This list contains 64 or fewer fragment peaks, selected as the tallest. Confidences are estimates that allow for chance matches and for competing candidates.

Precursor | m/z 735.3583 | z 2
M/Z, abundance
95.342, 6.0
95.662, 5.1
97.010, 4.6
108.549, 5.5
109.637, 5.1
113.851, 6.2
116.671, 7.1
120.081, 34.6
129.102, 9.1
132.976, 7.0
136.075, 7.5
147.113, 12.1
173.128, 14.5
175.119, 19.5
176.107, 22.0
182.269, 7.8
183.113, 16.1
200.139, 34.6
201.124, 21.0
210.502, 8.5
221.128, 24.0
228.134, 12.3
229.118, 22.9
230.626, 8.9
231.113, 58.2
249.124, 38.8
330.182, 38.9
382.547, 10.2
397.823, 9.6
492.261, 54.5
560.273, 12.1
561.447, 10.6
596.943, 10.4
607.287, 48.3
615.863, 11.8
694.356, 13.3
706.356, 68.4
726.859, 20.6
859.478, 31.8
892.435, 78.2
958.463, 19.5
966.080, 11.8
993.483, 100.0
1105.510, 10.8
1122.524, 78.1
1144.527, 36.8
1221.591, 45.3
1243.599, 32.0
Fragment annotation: 175.119 (y1 +R) | 492.261 (y4 +SVM) | 607.287 (y5 +D) | 706.356 (y6 +V) | 892.435 (y7 +W) | 993.483 (y8 +T) | 1122.524 (y9 +E) | 1221.591 (y10 +V) | 249.124 (b2 +FT) | 231.113 (b2-18) | 330.182 (b3-18) | 560.273 (b5-18) | 221.128 (a2) | 173.128 (TV-28 internal) | 183.113 (TV-18 internal) | 201.124 (TV internal) | 229.118 (VE internal) | 120.081 (imm F)
Plausible peptides:
* FTVETWVDSVMR | 99%
Modifications: none | Residues the ladder does not order: F1-T2, S9-M11

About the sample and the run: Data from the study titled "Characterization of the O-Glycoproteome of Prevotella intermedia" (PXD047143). organism=Prevotella intermedia ATCC 25611 = DSM 20706. Sample details: strain: ATCC 25611. Proteolysis: trypsin. Spectrometer: Orbitrap Fusion Lumos.